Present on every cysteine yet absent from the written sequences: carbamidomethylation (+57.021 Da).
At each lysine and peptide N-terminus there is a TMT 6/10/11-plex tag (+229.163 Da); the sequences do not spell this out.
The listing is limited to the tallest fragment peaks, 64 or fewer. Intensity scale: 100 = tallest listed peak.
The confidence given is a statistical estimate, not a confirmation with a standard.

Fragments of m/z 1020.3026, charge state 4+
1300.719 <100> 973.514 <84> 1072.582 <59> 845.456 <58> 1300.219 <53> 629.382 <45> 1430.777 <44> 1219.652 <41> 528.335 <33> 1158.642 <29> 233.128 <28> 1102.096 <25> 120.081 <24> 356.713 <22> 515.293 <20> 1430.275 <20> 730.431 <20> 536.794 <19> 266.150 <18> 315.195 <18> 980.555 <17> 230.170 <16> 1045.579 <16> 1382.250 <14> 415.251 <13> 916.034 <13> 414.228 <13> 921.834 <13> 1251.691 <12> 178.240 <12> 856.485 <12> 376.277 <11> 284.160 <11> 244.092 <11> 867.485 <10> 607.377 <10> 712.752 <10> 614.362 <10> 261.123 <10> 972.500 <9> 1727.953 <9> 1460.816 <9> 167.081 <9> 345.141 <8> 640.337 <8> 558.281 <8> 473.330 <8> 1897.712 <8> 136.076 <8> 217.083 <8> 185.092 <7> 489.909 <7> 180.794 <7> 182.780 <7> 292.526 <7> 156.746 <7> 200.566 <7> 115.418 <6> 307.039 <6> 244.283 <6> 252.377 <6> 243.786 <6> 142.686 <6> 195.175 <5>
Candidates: {"GQLTTDQVFPYPSVLNEEQTQFLKELVGPVSR": "high"}
PTMs: only the fixed ones
Monoisotopic mass: 4077.1828 Da
Precursor error: -0.4 ppm
Matched intensity: 75%
Protein match: Very long-chain specific acyl-CoA dehydrogenase, mitochondrial (ACADVL, A0ABI7XNW4)
Species: Felis catus
Neutral mass: 4077.181 Da
Order not fixed by the main ion series: G1-Q2, P10-Y11, S13-V14, N16-E17, Q19-L23, E25-L26, G28-R32
Interpreted peaks:
1300.719 <100> [y21++ isotope] 973.514 <84> [b7] 1072.582 <59> [b8] 845.456 <58> [b6] 1300.219 <53> [y21++] 629.382 <45> [b4] 1430.777 <44> [y23++ isotope] 1219.652 <41> [b9] 528.335 <33> [b3] 1158.642 <29> [y18++] 233.128 <28> [internal-PY-CO] 1102.096 <25> [y17++] 120.081 <24> [imm. F] 356.713 <22> [unknown] 515.293 <20> [y5] 1430.275 <20> [y23++] 730.431 <20> [b5] 536.794 <19> [unknown] 266.150 <18> [internal-PSV-H2O] 315.195 <18> [unknown] 980.555 <17> [y15++] 230.170 <16> [cleaved tag] 1045.579 <16> [unknown] 1382.250 <14> [unknown] 415.251 <13> [b2] 916.034 <13> [y14++] 414.228 <13> [unknown] 921.834 <13> [unknown] 1251.691 <12> [y20++] 178.240 <12> [unknown] 856.485 <12> [y8] 376.277 <11> [unknown] 284.160 <11> [internal-PSV] 244.092 <11> [internal-DQ] 867.485 <10> [unknown] 607.377 <10> [y9++] 712.752 <10> [unknown] 614.362 <10> [y6] 261.123 <10> [internal-PY] 972.500 <9> [unknown] 1727.953 <9> [unknown] 1460.816 <9> [unknown] 167.081 <9> [internal-PS-H2O] 345.141 <8> [internal-TDQ] 640.337 <8> [unknown] 558.281 <8> [unknown] 473.330 <8> [unknown] 1897.712 <8> [unknown] 136.076 <8> [imm. Y] 217.083 <8> [internal-TD] 185.092 <7> [internal-PS] 489.909 <7> [unknown] 180.794 <7> [unknown] 182.780 <7> [unknown] 292.526 <7> [unknown] 156.746 <7> [unknown] 200.566 <7> [unknown] 115.418 <6> [unknown] 307.039 <6> [unknown] 244.283 <6> [unknown] 252.377 <6> [unknown] 243.786 <6> [unknown] 142.686 <6> [unknown] 195.175 <5> [unknown]

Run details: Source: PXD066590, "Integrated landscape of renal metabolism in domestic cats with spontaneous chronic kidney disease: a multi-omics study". The sample comes from Felis catus. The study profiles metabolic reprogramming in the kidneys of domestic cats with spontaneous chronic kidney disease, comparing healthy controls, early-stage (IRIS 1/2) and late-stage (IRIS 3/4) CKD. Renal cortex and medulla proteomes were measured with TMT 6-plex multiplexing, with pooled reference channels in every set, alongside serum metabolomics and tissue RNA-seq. Recorded for this sample: material: kidney medulla. Digestion of the proteins employed trypsin. Instrument for these spectra: Orbitrap Fusion Lumos.